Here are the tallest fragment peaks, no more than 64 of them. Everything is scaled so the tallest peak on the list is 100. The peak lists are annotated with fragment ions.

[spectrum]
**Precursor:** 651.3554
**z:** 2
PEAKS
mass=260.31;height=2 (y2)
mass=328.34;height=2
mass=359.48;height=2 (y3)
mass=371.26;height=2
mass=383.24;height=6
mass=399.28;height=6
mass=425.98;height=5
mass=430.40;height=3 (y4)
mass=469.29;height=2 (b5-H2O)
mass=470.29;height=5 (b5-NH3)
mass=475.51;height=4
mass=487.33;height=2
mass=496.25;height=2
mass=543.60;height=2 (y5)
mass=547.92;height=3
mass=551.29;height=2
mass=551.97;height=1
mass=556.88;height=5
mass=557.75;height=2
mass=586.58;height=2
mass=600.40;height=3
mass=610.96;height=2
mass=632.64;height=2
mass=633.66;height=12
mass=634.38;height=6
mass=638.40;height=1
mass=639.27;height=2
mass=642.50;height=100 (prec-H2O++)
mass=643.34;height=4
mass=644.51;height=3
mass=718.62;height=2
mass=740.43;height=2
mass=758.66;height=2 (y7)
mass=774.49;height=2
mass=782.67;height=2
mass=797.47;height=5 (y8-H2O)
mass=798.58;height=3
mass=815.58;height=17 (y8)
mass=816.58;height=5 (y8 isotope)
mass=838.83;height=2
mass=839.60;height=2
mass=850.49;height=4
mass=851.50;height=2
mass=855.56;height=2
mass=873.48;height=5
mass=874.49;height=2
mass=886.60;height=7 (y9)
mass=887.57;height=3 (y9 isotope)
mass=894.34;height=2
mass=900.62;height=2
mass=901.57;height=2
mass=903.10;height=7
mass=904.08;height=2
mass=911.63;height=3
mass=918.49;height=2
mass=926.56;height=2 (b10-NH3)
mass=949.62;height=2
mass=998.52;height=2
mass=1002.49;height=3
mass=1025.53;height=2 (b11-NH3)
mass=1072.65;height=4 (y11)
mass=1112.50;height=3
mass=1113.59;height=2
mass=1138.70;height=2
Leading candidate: QTDAAGNTLAVIK
ID confidence: 0.99
Alternative assignments: none
PTMs: none
Formula: C55H96N16O20
Monoisotopic mass: 1300.6987 Da
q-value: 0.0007

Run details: The study covers Bathymodiolus thermophilus and Bathymodiolus azoricus. The peptides result from digestion with trypsin. Low-resolution MS/MS; allow 0.5 m/z on fragment masses.